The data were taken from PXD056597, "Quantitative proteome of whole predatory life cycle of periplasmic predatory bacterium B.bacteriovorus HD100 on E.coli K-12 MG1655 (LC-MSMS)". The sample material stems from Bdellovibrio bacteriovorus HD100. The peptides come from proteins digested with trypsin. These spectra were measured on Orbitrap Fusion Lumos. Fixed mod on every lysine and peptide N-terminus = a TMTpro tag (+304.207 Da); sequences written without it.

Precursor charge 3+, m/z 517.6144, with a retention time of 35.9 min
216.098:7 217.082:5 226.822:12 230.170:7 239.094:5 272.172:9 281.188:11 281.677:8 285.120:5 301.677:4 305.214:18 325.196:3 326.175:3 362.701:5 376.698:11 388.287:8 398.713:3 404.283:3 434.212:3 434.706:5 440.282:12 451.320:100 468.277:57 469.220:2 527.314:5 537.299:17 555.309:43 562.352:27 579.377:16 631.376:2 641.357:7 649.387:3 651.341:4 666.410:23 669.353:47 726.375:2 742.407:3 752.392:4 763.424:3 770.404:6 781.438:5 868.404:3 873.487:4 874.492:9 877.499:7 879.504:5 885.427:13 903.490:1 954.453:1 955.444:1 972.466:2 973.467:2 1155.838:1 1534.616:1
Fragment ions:
  451.320 y1 +K
  579.377 y2 +Q
  666.410 y3 +S
  781.438 y4 +D
  468.277 b1 +Y
  555.309 b2 +S
  669.353 b3 +N
  770.404 b4 +T
  885.427 b5 +D
  972.466 b6 +S
  562.352 y2-NH3
  281.677 y2-NH3(2+)
  649.387 y3-NH3
  325.196 y3-NH3(2+)
  763.424 y4-H2O
  537.299 b2-H2O
  651.341 b3-H2O
  752.392 b4-H2O
  868.404 b5-NH3
  954.453 b6-H2O
  440.282 a1
  527.314 a2
  641.357 a3
  742.407 a4
  216.098 NT internal
  217.082 TD internal
  305.214 tag ion
Rank 1: YSNTDSQK
Reliability: 99%
Could also be: nothing close
Mods: only the fixed ones
Theoretical neutral mass: 1549.8233 Da
Error: -1.3 ppm
Backbone bonds with an ion: 7 of 7
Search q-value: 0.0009
Protein match: DUF306 domain-containing protein (Bd2650, Q6MJW6)
Residues: 28-35
Organism: Bdellovibrio bacteriovorus
Precursor neutral mass: 1549.821 Da